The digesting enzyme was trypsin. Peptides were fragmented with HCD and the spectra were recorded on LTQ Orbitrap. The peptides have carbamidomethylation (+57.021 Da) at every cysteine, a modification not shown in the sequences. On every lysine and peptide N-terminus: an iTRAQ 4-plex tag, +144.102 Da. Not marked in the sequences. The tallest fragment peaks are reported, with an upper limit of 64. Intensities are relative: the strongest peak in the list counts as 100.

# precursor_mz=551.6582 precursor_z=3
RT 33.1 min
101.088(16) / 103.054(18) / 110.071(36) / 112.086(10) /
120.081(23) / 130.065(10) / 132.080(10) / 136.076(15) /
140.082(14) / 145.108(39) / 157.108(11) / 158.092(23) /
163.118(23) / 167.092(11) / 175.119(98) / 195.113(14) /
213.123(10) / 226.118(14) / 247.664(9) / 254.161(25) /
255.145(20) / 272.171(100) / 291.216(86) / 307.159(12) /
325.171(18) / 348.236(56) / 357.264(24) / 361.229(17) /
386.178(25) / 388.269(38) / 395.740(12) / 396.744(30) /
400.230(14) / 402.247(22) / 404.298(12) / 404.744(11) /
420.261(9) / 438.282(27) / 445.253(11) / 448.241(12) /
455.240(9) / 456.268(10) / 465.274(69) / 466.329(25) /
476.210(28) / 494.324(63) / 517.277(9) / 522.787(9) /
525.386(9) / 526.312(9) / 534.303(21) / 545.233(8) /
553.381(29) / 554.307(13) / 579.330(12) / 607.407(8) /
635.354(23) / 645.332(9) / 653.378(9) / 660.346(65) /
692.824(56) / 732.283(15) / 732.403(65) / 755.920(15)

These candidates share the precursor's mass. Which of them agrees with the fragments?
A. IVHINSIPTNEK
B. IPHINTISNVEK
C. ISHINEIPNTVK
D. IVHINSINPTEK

IVHINSIPTNEK, choice A. Count of matched b and y ions: 11 for A, 2 for B, 1 for C and 9 for D.

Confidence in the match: 0.99
Peak identities: 110.071 immonium H; 145.108 whole tag; 247.664 b3(2+); 291.216 y1; 357.264 b2; 361.229 b5(2+); 395.740 b6-H2O(2+); 402.247 y2-H2O; 404.744 b6(2+); 420.261 y2; 466.329 a3; 494.324 b3; 517.277 y3-NH3; 534.303 y3; 607.407 b4; 635.354 y4; 732.403 y5